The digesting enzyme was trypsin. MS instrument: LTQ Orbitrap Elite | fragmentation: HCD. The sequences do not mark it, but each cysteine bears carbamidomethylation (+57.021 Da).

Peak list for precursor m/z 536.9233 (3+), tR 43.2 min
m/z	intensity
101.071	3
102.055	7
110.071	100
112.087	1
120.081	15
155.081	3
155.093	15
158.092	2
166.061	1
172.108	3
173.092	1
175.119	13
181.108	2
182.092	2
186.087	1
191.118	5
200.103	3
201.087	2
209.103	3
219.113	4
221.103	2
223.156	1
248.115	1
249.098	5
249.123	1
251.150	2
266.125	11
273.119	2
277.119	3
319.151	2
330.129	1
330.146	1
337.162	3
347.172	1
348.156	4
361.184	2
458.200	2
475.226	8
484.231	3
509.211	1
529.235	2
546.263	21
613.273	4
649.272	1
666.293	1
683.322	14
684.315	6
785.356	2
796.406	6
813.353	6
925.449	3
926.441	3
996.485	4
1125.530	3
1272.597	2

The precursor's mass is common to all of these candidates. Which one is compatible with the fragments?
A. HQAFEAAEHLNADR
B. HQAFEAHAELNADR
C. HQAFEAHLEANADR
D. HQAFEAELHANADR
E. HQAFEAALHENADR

HQAFEAELHANADR, labeled D. b and y ions matched to peaks: 12 for A, 12 for B, 13 for C, 17 for D and 12 for E.

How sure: near certain
Assigned peaks: Imm-Q (101.071); Imm-E (102.055); Imm-H (110.071); Imm-R-NH3 (112.087); Imm-F (120.081); y1-NH3+ (158.092); internal QA-CO (172.108); internal EA-CO (173.092); y1+ (175.119); internal HA-CO (181.108); internal AN (186.087); internal AF-CO (191.118); internal QA (200.103); internal EA (201.087); internal HA (209.103); internal AF (219.113); internal LH-CO (223.156); b2-H2O+ (248.115); b2-NH3+ (249.098); internal FE-CO (249.123); internal LH (251.150); b2+ (266.125); y2-NH3+ (273.119); internal FE (277.119); b3-H2O+ (319.151); internal EAE (330.129); internal AFE-H2O (330.146); b3+ (337.162); internal QAF (347.172); internal AFE (348.156); y3+ (361.184); y4-NH3+ (458.200); y4+ (475.226); b4+ (484.231); y5-NH3+ (529.235); y5+ (546.263); b5+ (613.273); b6-H2O+ (666.293); y6+ (683.322); b6+ (684.315); a7+ (785.356); y7+ (796.406); b7+ (813.353); y8+ (925.449); b8+ (926.441); y9+ (996.485); y10+ (1125.530); y11+ (1272.597)